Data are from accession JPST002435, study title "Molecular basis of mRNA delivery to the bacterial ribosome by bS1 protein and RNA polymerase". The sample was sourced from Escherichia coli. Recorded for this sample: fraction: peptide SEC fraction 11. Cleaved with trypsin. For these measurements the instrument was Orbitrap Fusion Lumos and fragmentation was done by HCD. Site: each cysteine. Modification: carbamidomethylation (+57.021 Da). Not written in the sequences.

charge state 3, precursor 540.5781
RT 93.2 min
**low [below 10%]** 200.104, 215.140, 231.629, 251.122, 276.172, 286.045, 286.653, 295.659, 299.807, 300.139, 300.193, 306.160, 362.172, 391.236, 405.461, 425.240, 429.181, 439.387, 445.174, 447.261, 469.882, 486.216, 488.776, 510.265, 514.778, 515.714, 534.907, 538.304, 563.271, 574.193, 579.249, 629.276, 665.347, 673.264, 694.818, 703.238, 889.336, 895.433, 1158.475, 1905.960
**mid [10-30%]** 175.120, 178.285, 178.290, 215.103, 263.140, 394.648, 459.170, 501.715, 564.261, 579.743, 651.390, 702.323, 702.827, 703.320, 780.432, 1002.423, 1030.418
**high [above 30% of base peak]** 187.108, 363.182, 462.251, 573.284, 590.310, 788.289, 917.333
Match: DVFMGVDELQVGMR, carrying an aluminium ion in place of three protons (+23.958 Da) at an undetermined site (strong)
Source protein: FKBP-type peptidyl-prolyl cis-trans isomerase SlyD (slyD, P0A9L1)
Location: 82-95
Species: Escherichia coli
Interpreted peaks: 175.120: y(1)+, 187.108: a(2)+, 215.103: b(2)+, 231.629: y(4)++, 295.659: y(5)++, 306.160: y(2)+, 362.172: b(3)+, 363.182: y(3)+, 462.251: y(4)+, 486.216: y(8)++, 534.907: parent-NH3+++, 564.261: y(10)++, 573.284: y(5)-NH3+, 590.310: y(5)+, 703.320: y(12)++, 788.289: b(7)+, 889.336: a(8)+, 917.333: b(8)+, 1002.423: a(9)+, 1030.418: b(9)+, 1158.475: b(10)+